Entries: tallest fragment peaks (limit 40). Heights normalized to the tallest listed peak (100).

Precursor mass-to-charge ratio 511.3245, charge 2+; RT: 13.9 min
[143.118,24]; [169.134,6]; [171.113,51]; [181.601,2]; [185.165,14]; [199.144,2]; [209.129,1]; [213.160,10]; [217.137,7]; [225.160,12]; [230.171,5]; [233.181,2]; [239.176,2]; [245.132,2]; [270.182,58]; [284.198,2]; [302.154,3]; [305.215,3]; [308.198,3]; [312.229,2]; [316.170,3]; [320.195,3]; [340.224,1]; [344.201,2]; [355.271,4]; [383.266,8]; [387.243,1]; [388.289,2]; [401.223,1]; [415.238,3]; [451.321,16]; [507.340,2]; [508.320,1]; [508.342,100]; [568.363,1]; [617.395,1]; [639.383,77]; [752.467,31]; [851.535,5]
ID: AVVLMGK(+304.21) (98%)
Calculated mass: 1020.6326 Da
Precursor mass error: +1.8 ppm
Matched intensity: 89%
Organism: Mus musculus
Peak labels: 451.321 -> y1; 508.342 -> y2; 639.383 -> y3; 752.467 -> y4; 851.535 -> y5; 171.113 -> b2; 270.182 -> b3; 383.266 -> b4; 143.118 -> a2; 355.271 -> a4; 185.165 -> internal VL-CO; 199.144 -> internal VV; 213.160 -> internal VL; 217.137 -> internal LM-CO; 245.132 -> internal LM; 302.154 -> internal LMG; 312.229 -> internal VVL; 344.201 -> internal VLM; 401.223 -> internal VLMG; 305.215 -> tag ion

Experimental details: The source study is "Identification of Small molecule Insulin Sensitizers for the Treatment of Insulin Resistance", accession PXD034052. Sampled organism(s): Mus musculus. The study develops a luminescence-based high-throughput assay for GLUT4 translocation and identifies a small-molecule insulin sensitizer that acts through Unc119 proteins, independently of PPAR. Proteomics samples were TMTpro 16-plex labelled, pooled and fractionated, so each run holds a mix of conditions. Experimental condition: multiplex: pooled TMTpro-16plex channels of mixed experimental conditions. Proteolytic enzyme: trypsin. Spectra were acquired by HCD fragmentation; the instrument was Orbitrap Eclipse.